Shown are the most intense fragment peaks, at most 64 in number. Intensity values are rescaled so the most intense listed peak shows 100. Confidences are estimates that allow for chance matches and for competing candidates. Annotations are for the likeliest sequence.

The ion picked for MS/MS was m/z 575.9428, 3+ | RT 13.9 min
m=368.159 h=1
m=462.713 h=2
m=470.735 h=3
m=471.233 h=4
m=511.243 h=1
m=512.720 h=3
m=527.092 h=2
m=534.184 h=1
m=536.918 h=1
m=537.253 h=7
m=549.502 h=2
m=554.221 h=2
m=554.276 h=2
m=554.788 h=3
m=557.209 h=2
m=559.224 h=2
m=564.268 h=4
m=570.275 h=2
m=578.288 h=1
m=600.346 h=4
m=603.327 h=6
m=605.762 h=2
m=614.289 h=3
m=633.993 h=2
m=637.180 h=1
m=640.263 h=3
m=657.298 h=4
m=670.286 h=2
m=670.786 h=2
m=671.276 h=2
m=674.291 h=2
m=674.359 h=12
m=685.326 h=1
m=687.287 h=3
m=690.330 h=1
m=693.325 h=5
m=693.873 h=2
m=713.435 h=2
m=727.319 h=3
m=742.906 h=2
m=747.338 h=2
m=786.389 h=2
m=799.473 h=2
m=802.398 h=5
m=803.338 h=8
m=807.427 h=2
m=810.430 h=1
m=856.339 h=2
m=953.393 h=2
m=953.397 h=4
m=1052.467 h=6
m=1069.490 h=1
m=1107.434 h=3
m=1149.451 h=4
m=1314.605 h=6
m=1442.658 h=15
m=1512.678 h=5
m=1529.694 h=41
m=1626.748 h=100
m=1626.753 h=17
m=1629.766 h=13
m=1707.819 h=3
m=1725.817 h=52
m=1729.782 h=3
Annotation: y(7)++ 470.74, y(4) 603.33, y(10)++ 614.29, y(5) 674.36, y(12)++ 693.33, b(11) 1052.47, y(11) 1314.61, y(13) 1442.66, y(14)-NH3 1512.68, y(14) 1529.69, y(15) 1626.75, parent 1725.82
Suggested sequence: VPSGASTGEHEAWELR, probability 0.99
Chemical formula: C74H112N22O26
Intensity explained: 63%
Bonds covered: 9 of 15
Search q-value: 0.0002
Protein: Enolase (eno, B2UQE2)
Protein's organism: Akkermansia muciniphila
Specificity: one end was not made by the enzyme
Order not fixed by the main ion series: T7-E9, H10-E11, W13-R16

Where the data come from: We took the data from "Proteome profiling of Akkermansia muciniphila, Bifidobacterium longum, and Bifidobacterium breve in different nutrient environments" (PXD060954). Species sampled: Akkermansia muciniphila ATCC BAA-835. Conditions of this sample: strain: ATCC BAA-835; treatment: monoculture; medium: BHI base medium; material: cell pellet; time: 24 h. The proteins underwent trypsin digestion. Recorded on timsTOF Pro.